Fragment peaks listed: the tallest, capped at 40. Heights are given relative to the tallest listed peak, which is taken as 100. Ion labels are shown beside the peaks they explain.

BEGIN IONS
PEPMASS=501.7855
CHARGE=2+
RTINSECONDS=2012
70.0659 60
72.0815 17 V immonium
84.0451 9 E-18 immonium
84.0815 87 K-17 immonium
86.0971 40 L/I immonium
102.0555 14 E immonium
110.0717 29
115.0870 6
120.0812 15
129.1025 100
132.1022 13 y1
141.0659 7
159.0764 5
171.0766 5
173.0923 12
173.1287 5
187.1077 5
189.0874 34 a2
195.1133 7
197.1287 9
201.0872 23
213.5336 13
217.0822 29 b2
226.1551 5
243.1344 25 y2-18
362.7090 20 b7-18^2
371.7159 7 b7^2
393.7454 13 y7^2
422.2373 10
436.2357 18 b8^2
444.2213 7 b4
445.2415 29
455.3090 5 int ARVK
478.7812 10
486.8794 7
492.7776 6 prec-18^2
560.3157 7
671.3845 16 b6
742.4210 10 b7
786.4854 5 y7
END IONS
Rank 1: SEARVKAEL [very strong]
Calculated mass: 1001.5506 Da
Bond coverage: 5 of 8
Organism: Homo sapiens
Neutral mass: 1001.556 Da
Residues whose order the peaks leave open: S1-E2, A3-R4, V5-K6

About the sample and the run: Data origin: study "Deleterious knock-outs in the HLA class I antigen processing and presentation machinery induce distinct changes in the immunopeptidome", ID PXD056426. The sample comes from Homo sapiens. The sample: strain: HAP1; material: cultured cells; extract: HLA class I immunopeptides (W6/32 immunoprecipitation). Data were acquired on peptides that had not been treated with a protease. Data were collected with HCD fragmentation on Q Exactive HF.